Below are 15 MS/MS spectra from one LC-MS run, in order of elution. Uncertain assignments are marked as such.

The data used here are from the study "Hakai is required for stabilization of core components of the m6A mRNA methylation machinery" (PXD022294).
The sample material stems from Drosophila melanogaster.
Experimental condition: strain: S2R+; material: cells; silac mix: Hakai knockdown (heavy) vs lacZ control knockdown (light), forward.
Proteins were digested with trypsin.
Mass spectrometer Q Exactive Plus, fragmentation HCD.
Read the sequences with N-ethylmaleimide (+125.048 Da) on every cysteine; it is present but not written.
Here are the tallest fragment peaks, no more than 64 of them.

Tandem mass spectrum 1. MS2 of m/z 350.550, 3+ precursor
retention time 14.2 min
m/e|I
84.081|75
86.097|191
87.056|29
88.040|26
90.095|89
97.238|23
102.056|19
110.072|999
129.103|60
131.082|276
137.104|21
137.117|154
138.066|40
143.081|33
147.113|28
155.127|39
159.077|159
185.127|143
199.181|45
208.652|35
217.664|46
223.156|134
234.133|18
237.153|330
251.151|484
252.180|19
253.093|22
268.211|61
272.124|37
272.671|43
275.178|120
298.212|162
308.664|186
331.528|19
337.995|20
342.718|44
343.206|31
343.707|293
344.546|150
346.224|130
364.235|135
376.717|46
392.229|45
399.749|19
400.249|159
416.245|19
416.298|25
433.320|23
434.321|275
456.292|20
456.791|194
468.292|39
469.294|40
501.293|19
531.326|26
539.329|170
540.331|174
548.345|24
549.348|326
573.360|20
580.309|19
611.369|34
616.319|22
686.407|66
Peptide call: HLLHDK[+8.0142]IR[+10.0083] (confidence 99%)
Marked peaks: Imm-L/I 86.097, Imm-D 88.040, Imm-H 110.072, y1 185.127, y3^2+ 217.664, a2 223.156, b2 251.151, int. HD 253.093, y4^2+ 275.178, y2 298.212, b5^2+ 308.664, y5^2+ 343.707, prec-H2O^3+ 344.546, b3-H2O 346.224, b3 364.235, b6^2+ 376.717, y6^2+ 400.249, y3 434.321, y7^2+ 456.791, b4 501.293, y4 549.348, b5 616.319, y5 686.407

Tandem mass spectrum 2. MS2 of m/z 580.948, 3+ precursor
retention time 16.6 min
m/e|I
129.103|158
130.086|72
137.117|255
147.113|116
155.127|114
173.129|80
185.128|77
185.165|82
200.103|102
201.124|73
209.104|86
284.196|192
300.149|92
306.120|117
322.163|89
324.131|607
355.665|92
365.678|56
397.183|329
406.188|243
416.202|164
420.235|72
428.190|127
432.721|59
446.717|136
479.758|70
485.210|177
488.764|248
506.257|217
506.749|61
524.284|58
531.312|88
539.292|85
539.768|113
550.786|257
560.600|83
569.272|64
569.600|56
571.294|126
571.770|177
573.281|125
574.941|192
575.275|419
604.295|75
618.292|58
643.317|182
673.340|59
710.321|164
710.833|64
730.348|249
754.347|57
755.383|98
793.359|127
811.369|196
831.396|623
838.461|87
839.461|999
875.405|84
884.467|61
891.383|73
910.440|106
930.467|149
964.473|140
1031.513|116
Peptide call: [+42.0106]-RNDGPQTVTSHGQSSK (confidence 65%) / other (confidence 35%)
Marked peaks: y1-H2O 129.103, y1-NH3 130.086, y1 147.113, int. TV-CO 173.129, int. TV 201.124, y6^2+ 322.163, b6^2+ 355.665, y7^2+ 365.678, b7-H2O^2+ 397.183, b7^2+ 406.188, y8^2+ 416.202, b3 428.190, b8-H2O^2+ 446.717, b4 485.210, y5 506.257, prec-H2O^3+ 574.941, prec-NH3^3+ 575.275, b11^2+ 618.292, y6 643.317, b6 710.321, b13^2+ 710.833, y7 730.348, b14^2+ 754.347, b7-H2O 793.359, b7 811.369, y8 831.396, b8 910.440, y9 930.467, y10 1031.513

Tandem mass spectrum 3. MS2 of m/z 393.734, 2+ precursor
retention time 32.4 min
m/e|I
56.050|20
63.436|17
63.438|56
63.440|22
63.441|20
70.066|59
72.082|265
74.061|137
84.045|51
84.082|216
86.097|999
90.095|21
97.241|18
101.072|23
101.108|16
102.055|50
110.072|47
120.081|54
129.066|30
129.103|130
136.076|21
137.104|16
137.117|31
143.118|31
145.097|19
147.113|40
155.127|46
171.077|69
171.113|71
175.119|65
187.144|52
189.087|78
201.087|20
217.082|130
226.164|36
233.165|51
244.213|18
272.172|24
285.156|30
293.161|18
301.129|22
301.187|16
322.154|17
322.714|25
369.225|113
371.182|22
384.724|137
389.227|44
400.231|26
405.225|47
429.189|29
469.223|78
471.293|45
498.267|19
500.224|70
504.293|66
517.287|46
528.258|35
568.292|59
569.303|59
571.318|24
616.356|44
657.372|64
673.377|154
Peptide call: LGVQYAK[+8.0142] (confidence 90%)
Marked peaks: Imm-V 72.082, Imm-Q-NH3 84.045, Imm-L/I 86.097, Imm-Q 101.072, Imm-Y 136.076, y1-H2O 137.117, a2 143.118, y1 155.127, b2 171.113, y2 226.164, int. GVQ 285.156, y3 389.227, y4 517.287, y5 616.356, y6 673.377

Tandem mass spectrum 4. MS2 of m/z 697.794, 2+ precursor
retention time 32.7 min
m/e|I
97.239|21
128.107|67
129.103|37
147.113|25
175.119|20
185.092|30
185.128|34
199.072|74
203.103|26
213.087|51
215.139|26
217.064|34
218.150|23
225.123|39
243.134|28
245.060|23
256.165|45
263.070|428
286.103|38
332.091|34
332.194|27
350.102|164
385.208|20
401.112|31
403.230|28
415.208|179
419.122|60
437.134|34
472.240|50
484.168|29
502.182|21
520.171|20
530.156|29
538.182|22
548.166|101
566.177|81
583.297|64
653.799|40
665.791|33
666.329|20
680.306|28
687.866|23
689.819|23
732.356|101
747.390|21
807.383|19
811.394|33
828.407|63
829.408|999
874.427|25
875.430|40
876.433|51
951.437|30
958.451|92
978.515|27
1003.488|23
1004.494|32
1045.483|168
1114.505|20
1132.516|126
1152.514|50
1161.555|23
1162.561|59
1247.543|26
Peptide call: M[+15.9949]DSSEPPYSEAR[+10.0083] (confidence 99%)
Marked peaks: y1 185.128, b2-CH4SO 199.072, b2-H2O 245.060, y2 256.165, b2 263.070, b3-CH4SO 286.103, b3-H2O 332.091, b3 350.102, y3 385.208, y7^2+ 415.208, b4-H2O 419.122, b4 437.134, y4 472.240, b5-CH4SO 502.182, a5 538.182, b5-H2O 548.166, b5 566.177, prec-CH4SO^2+ 665.791, y6 732.356, y7-H2O 811.394, y7 829.408, y8 958.451, y9 1045.483, y10-H2O 1114.505, y10 1132.516, y11 1247.543

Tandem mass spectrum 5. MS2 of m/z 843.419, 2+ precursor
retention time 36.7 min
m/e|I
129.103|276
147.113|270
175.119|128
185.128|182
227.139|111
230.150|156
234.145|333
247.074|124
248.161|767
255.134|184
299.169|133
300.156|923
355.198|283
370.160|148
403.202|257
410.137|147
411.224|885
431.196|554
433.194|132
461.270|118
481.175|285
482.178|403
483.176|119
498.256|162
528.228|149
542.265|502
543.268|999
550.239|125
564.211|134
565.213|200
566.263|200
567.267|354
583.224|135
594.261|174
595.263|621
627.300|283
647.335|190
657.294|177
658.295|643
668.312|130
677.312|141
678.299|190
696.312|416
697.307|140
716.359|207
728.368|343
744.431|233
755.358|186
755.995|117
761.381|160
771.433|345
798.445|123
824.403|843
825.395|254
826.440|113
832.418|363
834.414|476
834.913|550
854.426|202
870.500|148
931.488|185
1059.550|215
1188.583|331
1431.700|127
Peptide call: [+26.0157]-VEDKEQVANGEQVSK (confidence 80%) / other (confidence 20%)
Marked peaks: y1-H2O 129.103, y1 147.113, a2 227.139, y2 234.145, b2 255.134, int. QVA 299.169, b3 370.160, y4 461.270, b4 498.256, b5 627.300, y6 647.335, b12-H2O^2+ 668.312, b12^2+ 677.312, y13^2+ 716.359, b6 755.358, y7 761.381, y8 832.418, prec-H2O^2+ 834.414, prec-NH3^2+ 834.913, b7 854.426, y9 931.488, y10 1059.550, y11 1188.583, y13 1431.700

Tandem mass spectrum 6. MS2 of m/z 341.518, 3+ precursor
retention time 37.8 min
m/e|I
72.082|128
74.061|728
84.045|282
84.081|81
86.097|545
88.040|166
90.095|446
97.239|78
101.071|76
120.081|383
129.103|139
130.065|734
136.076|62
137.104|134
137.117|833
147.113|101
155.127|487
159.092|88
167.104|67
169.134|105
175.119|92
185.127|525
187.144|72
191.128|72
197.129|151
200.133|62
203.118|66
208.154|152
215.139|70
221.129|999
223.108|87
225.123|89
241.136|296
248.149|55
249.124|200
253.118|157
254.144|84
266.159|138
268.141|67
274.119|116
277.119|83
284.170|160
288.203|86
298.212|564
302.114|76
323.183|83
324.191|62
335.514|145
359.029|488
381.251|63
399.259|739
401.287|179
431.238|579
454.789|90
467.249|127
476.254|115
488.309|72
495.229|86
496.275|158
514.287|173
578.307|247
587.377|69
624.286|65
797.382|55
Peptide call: AK[+8.0142]DWDTLR[+10.0083] (confidence 99%)
Marked peaks: Imm-T 74.061, Imm-L/I 86.097, Imm-D 88.040, Imm-W 159.092, y1 185.127, b2-NH3 191.128, y3^2+ 200.133, b2 208.154, y2 298.212, b3 323.183, prec-H2O^3+ 335.514, y3-H2O 381.251, y3 399.259, y7-H2O^2+ 467.249, y7^2+ 476.254, y4-H2O 496.275, y4 514.287, b5 624.286, y6-H2O 797.382

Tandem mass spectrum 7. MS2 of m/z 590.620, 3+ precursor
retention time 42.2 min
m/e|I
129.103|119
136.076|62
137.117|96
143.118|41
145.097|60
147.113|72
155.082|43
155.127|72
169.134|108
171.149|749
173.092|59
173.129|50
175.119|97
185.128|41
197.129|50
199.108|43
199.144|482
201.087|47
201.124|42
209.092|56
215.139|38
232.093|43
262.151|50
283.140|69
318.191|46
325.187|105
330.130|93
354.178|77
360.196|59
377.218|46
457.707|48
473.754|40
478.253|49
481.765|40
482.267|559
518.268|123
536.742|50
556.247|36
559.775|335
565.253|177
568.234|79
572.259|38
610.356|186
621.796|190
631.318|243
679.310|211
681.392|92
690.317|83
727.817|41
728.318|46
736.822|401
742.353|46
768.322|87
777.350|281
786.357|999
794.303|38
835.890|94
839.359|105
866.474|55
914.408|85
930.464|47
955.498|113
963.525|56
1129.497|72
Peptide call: VVVN[+0.9840]DLGGTHSGDGASQR (confidence 99%)
Marked peaks: a2 171.149, y1 175.119, b2 199.144, int. VN[+0.9840]D 330.130, y9^2+ 457.707, y5 518.268, y11^2+ 536.742, y12-H2O^2+ 556.247, y12^2+ 565.253, y13^2+ 621.796, y14^2+ 679.310, y7 690.317, y15-H2O^2+ 727.817, y15-H2O^2+ 13C 728.318, y15^2+ 736.822, y8 777.350, y16^2+ 786.357, y17^2+ 835.890, y9 914.408, y12 1129.497

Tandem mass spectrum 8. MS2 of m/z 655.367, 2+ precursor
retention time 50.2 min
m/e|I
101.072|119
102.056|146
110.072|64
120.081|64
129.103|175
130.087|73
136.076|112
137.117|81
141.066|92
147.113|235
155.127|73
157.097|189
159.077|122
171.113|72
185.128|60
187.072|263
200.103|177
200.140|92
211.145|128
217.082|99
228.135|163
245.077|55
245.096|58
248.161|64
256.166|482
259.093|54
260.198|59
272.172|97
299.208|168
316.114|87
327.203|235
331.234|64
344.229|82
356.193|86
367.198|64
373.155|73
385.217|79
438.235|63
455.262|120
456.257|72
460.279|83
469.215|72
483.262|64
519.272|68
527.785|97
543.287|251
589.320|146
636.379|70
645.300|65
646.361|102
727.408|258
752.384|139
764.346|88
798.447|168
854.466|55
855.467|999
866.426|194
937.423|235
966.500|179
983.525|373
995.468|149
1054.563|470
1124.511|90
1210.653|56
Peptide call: VGVAQGAALSATEK[+8.0142] (confidence 99%)
Marked peaks: Imm-Q 101.072, Imm-E 102.056, a2 129.103, y1-H2O 137.117, int. SA-H2O 141.066, y1 155.127, b2 157.097, int. SA 159.077, int. VA 171.113, int. AL 185.128, int. AQ 200.103, int. GVA 228.135, b3 256.166, a4 299.208, b4 327.203, int. GVAQ 356.193, y3 385.217, b5-NH3 438.235, b5 455.262, y4 456.257, y10-H2O^2+ 483.262, y11-NH3^2+ 519.272, y11^2+ 527.785, y5 543.287, prec-H2O^2+ 646.361, y7 727.408, y8 798.447, y9 855.467, y10-NH3 966.500, y10 983.525, y11 1054.563, y13 1210.653

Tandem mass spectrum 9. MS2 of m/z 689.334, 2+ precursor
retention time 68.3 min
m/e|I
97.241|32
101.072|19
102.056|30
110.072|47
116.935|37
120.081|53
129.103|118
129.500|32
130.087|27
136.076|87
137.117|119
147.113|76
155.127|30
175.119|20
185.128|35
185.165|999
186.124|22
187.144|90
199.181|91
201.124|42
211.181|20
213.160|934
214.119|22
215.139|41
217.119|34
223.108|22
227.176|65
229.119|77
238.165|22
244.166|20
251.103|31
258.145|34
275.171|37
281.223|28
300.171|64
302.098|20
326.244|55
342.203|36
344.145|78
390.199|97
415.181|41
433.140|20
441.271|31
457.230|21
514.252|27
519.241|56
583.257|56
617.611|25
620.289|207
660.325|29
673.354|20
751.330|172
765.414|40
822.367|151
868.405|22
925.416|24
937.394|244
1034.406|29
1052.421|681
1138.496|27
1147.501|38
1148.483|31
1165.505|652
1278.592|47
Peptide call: VLIDDAMTEN[+0.9840]QK (confidence 80%) / VLIDDAMTENQ[+0.9840]K (confidence 15%)
Marked peaks (top candidate): Imm-Q 101.072, Imm-E 102.056, y1-H2O 129.103, y1-NH3 130.087, y1 147.113, a2 185.165, int. LI-CO 199.181, int. ID-CO 201.124, b2 213.160, int. LI 227.176, int. ID 229.119, y2-NH3 258.145, y2 275.171, int. DDA 302.098, b3 326.244, int. LID 342.203, int. IDD 344.145, y3 390.199, int. IDDA 415.181, int. DDAM 433.140, b4 441.271, int. LIDD 457.230, y4 519.241, y10^2+ 583.257, y5 620.289, y6 751.330, y7 822.367, y8 937.394, y9-H2O 1034.406, y9 1052.421, y10-H2O 1147.501, y10-NH3 1148.483, y10 1165.505, y11 1278.592

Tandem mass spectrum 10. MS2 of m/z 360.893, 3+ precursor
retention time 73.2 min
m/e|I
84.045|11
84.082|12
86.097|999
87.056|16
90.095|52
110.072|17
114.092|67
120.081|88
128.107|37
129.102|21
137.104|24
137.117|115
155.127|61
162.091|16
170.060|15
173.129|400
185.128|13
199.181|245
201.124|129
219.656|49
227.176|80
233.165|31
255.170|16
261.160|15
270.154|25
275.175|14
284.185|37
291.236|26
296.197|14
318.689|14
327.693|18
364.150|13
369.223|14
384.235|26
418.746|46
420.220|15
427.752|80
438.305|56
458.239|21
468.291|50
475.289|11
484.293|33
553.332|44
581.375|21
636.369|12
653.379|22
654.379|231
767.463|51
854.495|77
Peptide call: IISLTDFK[+8.0142]K[+8.0142] (confidence 99%)
Marked peaks: Imm-L/I 86.097, Imm-F 120.081, y1-H2O 137.117, y1 155.127, int. IS-CO 173.129, a2 199.181, int. IS 201.124, y3^2+ 219.656, b2 227.176, int. FK[+8.0142] 284.185, y2 291.236, b3-H2O 296.197, y5-H2O^2+ 318.689, y5^2+ 327.693, int. TDF 364.150, y6^2+ 384.235, y7-H2O^2+ 418.746, y7^2+ 427.752, y3 438.305, y8-H2O^2+ 475.289, y8^2+ 484.293, y4 553.332, y5-H2O 636.369, y5 654.379, y6 767.463, y7 854.495

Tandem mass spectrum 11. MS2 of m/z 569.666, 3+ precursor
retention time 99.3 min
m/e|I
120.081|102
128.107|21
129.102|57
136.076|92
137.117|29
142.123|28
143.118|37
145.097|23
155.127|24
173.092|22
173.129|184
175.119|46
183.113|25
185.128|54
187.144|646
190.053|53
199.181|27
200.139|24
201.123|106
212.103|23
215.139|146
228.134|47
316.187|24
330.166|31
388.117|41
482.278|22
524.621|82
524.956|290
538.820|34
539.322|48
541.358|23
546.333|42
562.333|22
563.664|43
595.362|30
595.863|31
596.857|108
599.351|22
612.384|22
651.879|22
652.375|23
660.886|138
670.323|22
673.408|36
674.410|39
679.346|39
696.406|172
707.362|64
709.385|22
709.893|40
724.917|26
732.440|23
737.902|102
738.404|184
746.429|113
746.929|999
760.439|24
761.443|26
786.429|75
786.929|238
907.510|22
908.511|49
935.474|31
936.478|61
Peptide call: TITAQTFVIAVGGR[+10.0083]PR[+10.0083] (confidence 99%)
Marked peaks: Imm-F 120.081, int. TA-CO 145.097, int. TA 173.092, y1 185.128, a2 187.144, b2 215.139, int. AVG 228.134, b3 316.187, y10^2+ 546.333, y5 562.333, prec-H2O^3+ 563.664, y11^2+ 596.857, y12-H2O^2+ 651.879, y12-NH3^2+ 652.375, y12^2+ 660.886, y13^2+ 696.406, y7 732.440, y14^2+ 746.929

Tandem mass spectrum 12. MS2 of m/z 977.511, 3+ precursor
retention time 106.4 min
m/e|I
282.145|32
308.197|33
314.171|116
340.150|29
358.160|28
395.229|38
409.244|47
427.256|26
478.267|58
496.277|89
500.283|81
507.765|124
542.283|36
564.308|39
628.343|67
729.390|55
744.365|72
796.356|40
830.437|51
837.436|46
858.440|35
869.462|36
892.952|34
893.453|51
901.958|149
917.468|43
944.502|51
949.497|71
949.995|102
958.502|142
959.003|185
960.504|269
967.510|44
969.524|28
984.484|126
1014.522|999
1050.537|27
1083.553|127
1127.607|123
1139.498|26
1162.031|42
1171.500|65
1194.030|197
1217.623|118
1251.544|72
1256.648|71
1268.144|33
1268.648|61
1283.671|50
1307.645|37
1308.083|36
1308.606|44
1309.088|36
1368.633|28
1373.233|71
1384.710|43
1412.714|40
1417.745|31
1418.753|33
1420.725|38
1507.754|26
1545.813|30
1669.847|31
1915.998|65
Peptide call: SPPLTPGPHLGSIYQQELPSTTGAPVER picked at isotope +1 (confidence 99%)
Marked peaks: b3 282.145, int. PPL 308.197, b4 395.229, int. PPLT 409.244, b5-H2O 478.267, b5 496.277, y4 500.283, y10^2+ 507.765, y11^2+ 564.308, y6 628.343, y7 729.390, y8 830.437, b16^2+ 837.436, b17-H2O^2+ 892.952, b17-NH3^2+ 893.453, b17^2+ 901.958, y9 917.468, b18-H2O^2+ 949.497, b18-NH3^2+ 949.995, b18^2+ 958.502, b18^2+ 13C 959.003, y10 1014.522, b20^2+ 1050.537, y20-NH3^2+ 1083.553, y11 1127.607, y23^2+ 1217.623, y12 1256.648, y24^2+ 1268.144, y24^2+ 13C 1268.648, y13 1384.710, b14 1417.745, b14 13C 1418.753, b15 1545.813, b18 1915.998

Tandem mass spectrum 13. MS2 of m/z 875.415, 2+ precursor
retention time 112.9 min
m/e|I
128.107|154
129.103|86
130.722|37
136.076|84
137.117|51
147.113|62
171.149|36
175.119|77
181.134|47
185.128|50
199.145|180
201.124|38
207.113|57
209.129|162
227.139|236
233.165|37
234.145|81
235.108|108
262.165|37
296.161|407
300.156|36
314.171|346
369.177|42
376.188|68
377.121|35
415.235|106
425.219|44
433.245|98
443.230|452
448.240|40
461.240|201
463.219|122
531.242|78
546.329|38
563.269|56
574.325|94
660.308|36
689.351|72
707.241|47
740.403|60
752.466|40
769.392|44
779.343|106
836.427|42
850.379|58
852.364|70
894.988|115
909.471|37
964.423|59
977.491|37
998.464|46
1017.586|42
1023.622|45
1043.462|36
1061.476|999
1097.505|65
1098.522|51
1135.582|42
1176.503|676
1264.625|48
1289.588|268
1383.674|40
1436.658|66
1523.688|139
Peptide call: [+42.0106]-LASFIDPNASEDDVSK (confidence 85%) / other (confidence 15%)
Marked peaks: a1 128.107, y1-H2O 129.103, y1 147.113, a2 199.145, int. SF-CO 207.113, b2-H2O 209.129, b2 227.139, y2 234.145, int. SF 235.108, b3-H2O 296.161, b3 314.171, int. FID 376.188, a4 433.245, b4-H2O 443.230, y4 448.240, b4 461.240, int. SFID 463.219, y10^2+ 531.242, a5 546.329, y5 563.269, b5 574.325, b6 689.351, y7 779.343, y8 850.379, y9 964.423, y10-H2O 1043.462, y10 1061.476, y11 1176.503, y12 1289.588, y13 1436.658, y14 1523.688

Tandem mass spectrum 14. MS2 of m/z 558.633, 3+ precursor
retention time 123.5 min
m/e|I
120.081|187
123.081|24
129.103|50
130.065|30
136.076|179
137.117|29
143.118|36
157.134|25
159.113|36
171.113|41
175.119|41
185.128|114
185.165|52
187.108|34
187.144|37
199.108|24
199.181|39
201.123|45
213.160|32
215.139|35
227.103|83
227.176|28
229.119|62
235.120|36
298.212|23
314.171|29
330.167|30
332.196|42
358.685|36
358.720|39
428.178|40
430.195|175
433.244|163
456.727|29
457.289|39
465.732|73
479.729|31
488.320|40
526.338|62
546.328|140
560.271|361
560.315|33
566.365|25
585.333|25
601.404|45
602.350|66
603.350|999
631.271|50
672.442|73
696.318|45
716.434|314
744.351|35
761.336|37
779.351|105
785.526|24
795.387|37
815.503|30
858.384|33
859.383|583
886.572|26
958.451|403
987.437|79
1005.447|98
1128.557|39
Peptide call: YGR[+10.0083]EDLDVLGLTFR[+10.0083] (confidence 99%)
Marked peaks: Imm-F 120.081, Imm-Y 136.076, int. LG-CO 143.118, int. LG 171.113, y1 185.128, int. VL-CO 185.165, int. LT-CO 187.144, int. DL-CO 201.123, int. VL 213.160, int. LT 215.139, int. DL 229.119, y2 332.196, y6^2+ 358.720, b7^2+ 430.195, y3 433.244, b8^2+ 479.729, y4 546.328, y5-H2O 585.333, y5 603.350, b5 631.271, y6 716.434, b6 744.351, y7 815.503, b7 859.383, b8 958.451, b10 1128.557

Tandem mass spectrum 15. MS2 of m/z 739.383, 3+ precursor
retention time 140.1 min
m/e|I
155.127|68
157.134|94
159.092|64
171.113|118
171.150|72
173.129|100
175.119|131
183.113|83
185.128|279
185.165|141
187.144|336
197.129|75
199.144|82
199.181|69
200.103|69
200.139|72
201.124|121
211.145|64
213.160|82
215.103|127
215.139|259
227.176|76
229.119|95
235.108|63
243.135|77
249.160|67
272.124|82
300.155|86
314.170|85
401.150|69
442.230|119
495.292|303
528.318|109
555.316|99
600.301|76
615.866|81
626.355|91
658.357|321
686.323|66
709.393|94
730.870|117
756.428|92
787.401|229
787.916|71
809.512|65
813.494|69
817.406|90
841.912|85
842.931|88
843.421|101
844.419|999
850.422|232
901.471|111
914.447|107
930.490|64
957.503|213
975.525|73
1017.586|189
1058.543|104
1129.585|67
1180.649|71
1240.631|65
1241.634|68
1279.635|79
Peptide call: VDAQVELGTQFIHSMDVAVR picked at isotope +1 (confidence 80%) / other (confidence 20%)
Marked peaks: y1 175.119, b2 215.103, y13^2+ 730.870, y15-H2O^2+ 842.931, y15-NH3^2+ 843.421, y16^2+ 901.471, y8 914.447, y19^2+ 1058.543